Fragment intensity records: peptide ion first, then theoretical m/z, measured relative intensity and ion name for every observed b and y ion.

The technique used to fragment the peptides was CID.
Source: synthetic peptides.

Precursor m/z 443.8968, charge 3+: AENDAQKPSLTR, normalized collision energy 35
(175.12; 1) = y1
(195.13; 1) = y3++
(201.09; 21) = b2
(276.17; 1) = y2
(287.17; 10) = y5++
(315.13; 2) = b3
(351.22; 9) = y6++
(379.18; 2) = b7++
(389.25; 2) = y3
(415.25; 5) = y7++
(427.70; 1) = b8++
(430.16; 9) = b4
(450.77; 6) = y8++
(476.28; 3) = y4
(501.19; 2) = b5
(508.28; 13) = y9++
(527.76; 1) = b10++
(565.30; 100) = y10++
(573.34; 18) = y5
(629.25; 5) = b6
(629.82; 14) = y11++
(701.43; 1) = y6
(757.35; 3) = b7
(829.49; 1) = y7

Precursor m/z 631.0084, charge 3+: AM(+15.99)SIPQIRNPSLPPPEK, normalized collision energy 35
(187.11; 1) = y3++
(219.08; 4) = b2
(276.16; 1) = y2
(284.16; 1) = y5++
(306.11; 3) = b3
(373.21; 6) = y3
(384.22; 1) = y7++
(419.20; 5) = b4
(432.74; 2) = y8++
(470.26; 1) = y4
(489.77; 1) = y9++
(514.27; 2) = b9++
(516.25; 1) = b5
(562.80; 1) = b10++
(567.31; 14) = y5
(606.31; 2) = b11++
(644.31; 1) = b6
(662.86; 3) = b12++
(680.40; 3) = y6
(688.39; 1) = y12++
(711.38; 1) = b13++
(736.91; 100) = y13++
(757.39; 2) = b7
(767.43; 2) = y7
(793.46; 9) = y14++
(808.43; 1) = b15++
(836.97; 56) = y15++
(864.48; 3) = y8
(872.96; 1) = b16++
(910.49; 1) = y16++
(913.49; 1) = b8
(978.53; 1) = y9
(1027.54; 1) = b9
(1247.71; 1) = y11
(1324.70; 1) = b12

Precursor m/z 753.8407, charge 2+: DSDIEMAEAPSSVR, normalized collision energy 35
(274.19; 1) = y2
(318.09; 4) = b3
(361.22; 2) = y3
(373.20; 1) = y7++
(431.18; 5) = b4
(448.25; 3) = y4
(474.23; 2) = y9++
(538.76; 2) = y10++
(545.30; 100) = y5
(560.22; 12) = b5
(595.30; 5) = y11++
(616.34; 61) = y6
(652.81; 3) = y12++
(691.26; 18) = b6
(696.33; 46) = y13++
(745.38; 51) = y7
(762.30; 9) = b7
(816.42; 29) = y8
(891.34; 44) = b8
(947.46; 22) = y9
(962.38; 72) = b9
(1059.43; 3) = b10
(1076.50; 21) = y10
(1146.46; 2) = b11
(1189.59; 1) = y11
(1233.49; 2) = b12
(1304.62; 1) = y12
(1332.56; 5) = b13

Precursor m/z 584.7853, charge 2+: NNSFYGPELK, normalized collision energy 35
(229.09; 28) = b2
(260.20; 6) = y2
(272.16; 11) = y5++
(316.13; 14) = b3
(389.24; 2) = y3
(427.23; 6) = y7++
(463.19; 12) = b4
(470.74; 4) = y8++
(486.29; 23) = y4
(527.76; 17) = y9++
(543.31; 81) = y5
(626.26; 21) = b5
(683.28; 6) = b6
(706.38; 100) = y6
(780.33; 2) = b7
(853.45; 71) = y7
(909.37; 5) = b8
(940.48; 85) = y8
(1022.46; 11) = b9
(1054.52; 1) = y9

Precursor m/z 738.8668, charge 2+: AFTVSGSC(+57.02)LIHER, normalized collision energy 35
(219.11; 1) = b2
(304.16; 10) = y2
(320.16; 12) = b3
(414.21; 1) = y6++
(419.23; 3) = b4
(441.22; 58) = y3
(486.24; 3) = y8++
(506.26; 2) = b5
(529.76; 21) = y9++
(554.30; 27) = y4
(563.28; 2) = b6
(579.29; 19) = y10++
(587.29; 1) = b11++
(629.81; 59) = y11++
(650.31; 6) = b7
(651.81; 6) = b12++
(667.39; 13) = y5
(703.35; 12) = y12++
(810.35; 3) = b8
(827.42; 24) = y6
(914.45; 19) = y7
(923.43; 7) = b9
(971.47; 59) = y8
(1036.51; 7) = b10
(1058.50; 100) = y9
(1157.57; 16) = y10
(1173.57; 18) = b11
(1258.62; 11) = y11
(1302.61; 11) = b12

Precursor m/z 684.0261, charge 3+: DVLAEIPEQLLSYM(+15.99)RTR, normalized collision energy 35
(215.10; 5) = b2
(276.17; 1) = y2
(290.16; 1) = y4++
(328.19; 12) = b3
(399.22; 10) = b4
(415.20; 1) = y6++
(432.27; 1) = y3
(528.27; 9) = b5
(528.29; 9) = y8++
(579.30; 2) = y4
(592.32; 4) = y9++
(641.35; 15) = b6
(656.84; 13) = y10++
(705.36; 47) = y11++
(738.40; 2) = b7
(742.37; 1) = y5
(761.91; 40) = y12++
(826.43; 50) = y13++
(829.40; 3) = y6
(861.95; 100) = y14++
(867.45; 2) = b8
(918.49; 67) = y15++
(938.48; 5) = b16++
(942.48; 1) = y7
(968.02; 2) = y16++
(995.50; 1) = b9
(1055.57; 1) = y8
(1108.59; 1) = b10
(1183.63; 1) = y9
(1221.67; 3) = b11
(1308.70; 1) = b12

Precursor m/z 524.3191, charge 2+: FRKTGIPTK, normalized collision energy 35
(147.11; 1) = y1
(248.16; 5) = y2
(258.16; 2) = y5++
(304.18; 2) = b2
(345.21; 36) = y3
(352.22; 1) = b6++
(372.73; 1) = y7++
(400.74; 5) = b7++
(432.27; 2) = b3
(451.27; 12) = b8++
(515.32; 100) = y5
(533.32; 1) = b4
(590.34; 2) = b5
(616.37; 2) = y6
(703.42; 66) = b6
(744.46; 5) = y7
(800.48; 2) = b7
(900.56; 1) = y8
(901.53; 5) = b8

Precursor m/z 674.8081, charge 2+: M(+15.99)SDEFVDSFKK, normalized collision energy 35
(235.07; 21) = b2
(275.21; 10) = y2
(350.10; 28) = b3
(362.21; 2) = y6++
(422.28; 10) = y3
(435.74; 2) = y7++
(479.14; 31) = b4
(500.26; 12) = y8++
(509.31; 98) = y4
(557.77; 28) = y9++
(601.29; 13) = y10++
(601.76; 13) = b10++
(624.34; 95) = y5
(626.21; 24) = b5
(723.40; 73) = y6
(725.28; 18) = b6
(840.31; 37) = b7
(870.47; 100) = y7
(927.34; 6) = b8
(999.51; 72) = y8
(1074.41; 12) = b9
(1114.54; 50) = y9
(1201.57; 18) = y10
(1202.50; 15) = b10

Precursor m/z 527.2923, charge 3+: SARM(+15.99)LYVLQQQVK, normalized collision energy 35
(158.09; 1) = b3++
(159.08; 2) = b2
(246.18; 5) = y2
(288.15; 2) = b5++
(315.18; 13) = b3
(315.68; 13) = y5++
(369.68; 24) = b6++
(372.22; 24) = y6++
(374.24; 5) = y3
(419.22; 36) = b7++
(421.76; 10) = y7++
(462.21; 32) = b4
(475.76; 69) = b8++
(502.30; 34) = y4
(503.29; 14) = y8++
(539.79; 14) = b9++
(575.30; 5) = b5
(603.82; 14) = b10++
(630.36; 51) = y5
(633.35; 2) = y10++
(667.85; 16) = b11++
(711.40; 3) = y11++
(717.38; 100) = b12++
(738.36; 54) = b6
(743.44; 40) = y6
(746.92; 3) = y12++
(837.43; 24) = b7
(842.51; 13) = y7
(950.51; 3) = b8
(1005.57; 1) = y8
(1078.57; 1) = b9
(1206.63; 1) = b10